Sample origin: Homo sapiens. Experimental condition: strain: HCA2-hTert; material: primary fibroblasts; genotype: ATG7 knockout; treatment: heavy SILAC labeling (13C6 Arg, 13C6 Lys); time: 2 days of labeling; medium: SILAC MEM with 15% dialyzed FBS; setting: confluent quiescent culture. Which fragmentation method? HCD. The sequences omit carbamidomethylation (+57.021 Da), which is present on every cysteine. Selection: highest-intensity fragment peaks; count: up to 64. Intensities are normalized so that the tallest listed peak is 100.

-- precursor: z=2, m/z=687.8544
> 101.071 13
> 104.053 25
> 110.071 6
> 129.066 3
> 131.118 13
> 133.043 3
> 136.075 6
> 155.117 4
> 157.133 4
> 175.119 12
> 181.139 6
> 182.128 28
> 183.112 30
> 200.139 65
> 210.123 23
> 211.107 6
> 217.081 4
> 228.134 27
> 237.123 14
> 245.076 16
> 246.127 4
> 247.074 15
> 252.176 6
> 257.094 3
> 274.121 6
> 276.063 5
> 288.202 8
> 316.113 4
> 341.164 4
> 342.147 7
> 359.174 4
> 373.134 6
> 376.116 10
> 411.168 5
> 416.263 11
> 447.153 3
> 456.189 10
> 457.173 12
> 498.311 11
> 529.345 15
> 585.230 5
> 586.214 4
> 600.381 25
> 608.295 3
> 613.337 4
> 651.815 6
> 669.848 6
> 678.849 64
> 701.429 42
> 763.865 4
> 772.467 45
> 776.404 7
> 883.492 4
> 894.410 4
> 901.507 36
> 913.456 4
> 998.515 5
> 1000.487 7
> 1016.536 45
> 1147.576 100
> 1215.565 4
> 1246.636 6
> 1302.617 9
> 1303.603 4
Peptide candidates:
- QVMDEATALQLR (0.99)
Mods: none; Chemical formula: C57H99N17O20S; Precursor error: -2.2 ppm; Bond coverage: 11 of 11; Source protein: Plectin (PLEC, Q15149); Observed mass: 1373.694 Da
Interpreted peaks: 175.119 -> y1, 288.202 -> y2, 416.263 -> y3, 529.345 -> y4, 600.381 -> y5, 701.429 -> y6, 772.467 -> y7, 901.507 -> y8, 1016.536 -> y9, 1147.576 -> y10, 1246.636 -> y11, 228.134 -> b2, 359.174 -> b3, 883.492 -> y8-H2O, 210.123 -> b2-H2O, 211.107 -> b2-NH3, 341.164 -> b3-H2O, 342.147 -> b3-NH3, 456.189 -> b4-H2O, 457.173 -> b4-NH3, 585.230 -> b5-H2O, 586.214 -> b5-NH3, 101.071 -> a1, 200.139 -> a2, 678.849 -> precursor-H2O(2+), 217.081 -> internal DE-CO, 245.076 -> internal DE, 247.074 -> internal MD, 316.113 -> internal DEA, 376.116 -> internal MDE, 447.153 -> internal MDEA, 104.053 -> imm. M